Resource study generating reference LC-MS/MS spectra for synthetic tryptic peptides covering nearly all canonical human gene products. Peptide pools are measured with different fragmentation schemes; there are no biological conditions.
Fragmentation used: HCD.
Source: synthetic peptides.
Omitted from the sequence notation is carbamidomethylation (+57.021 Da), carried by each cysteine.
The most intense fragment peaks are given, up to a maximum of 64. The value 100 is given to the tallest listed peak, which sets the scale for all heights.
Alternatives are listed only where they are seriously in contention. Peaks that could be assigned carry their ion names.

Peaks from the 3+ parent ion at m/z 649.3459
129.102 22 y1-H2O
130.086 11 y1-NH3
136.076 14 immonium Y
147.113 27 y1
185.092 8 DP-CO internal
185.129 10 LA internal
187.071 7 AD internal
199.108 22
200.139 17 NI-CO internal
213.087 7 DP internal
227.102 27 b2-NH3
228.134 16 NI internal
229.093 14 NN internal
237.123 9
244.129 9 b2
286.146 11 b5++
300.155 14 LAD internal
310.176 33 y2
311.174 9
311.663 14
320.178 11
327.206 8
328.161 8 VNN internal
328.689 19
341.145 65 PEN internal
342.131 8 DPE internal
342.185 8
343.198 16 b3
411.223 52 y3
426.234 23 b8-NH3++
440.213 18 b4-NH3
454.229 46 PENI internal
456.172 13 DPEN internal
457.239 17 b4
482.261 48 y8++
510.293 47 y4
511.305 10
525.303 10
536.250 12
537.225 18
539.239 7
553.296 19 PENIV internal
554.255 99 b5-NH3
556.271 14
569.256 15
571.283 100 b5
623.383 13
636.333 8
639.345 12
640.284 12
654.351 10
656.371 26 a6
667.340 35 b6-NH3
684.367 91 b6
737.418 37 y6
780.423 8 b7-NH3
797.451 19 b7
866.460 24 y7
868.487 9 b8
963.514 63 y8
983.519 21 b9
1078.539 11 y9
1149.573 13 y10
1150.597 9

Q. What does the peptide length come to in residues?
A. Its length is 17 residues.

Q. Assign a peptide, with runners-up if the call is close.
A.
  KDVNNILADPENIVTYK [0.99]

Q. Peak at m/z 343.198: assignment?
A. m/z 343.198 = b3; the first 3 residues (KDV), charge 1+.

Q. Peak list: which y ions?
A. y1, y2, y3, y4, y6, y7, y8, y9 and y10.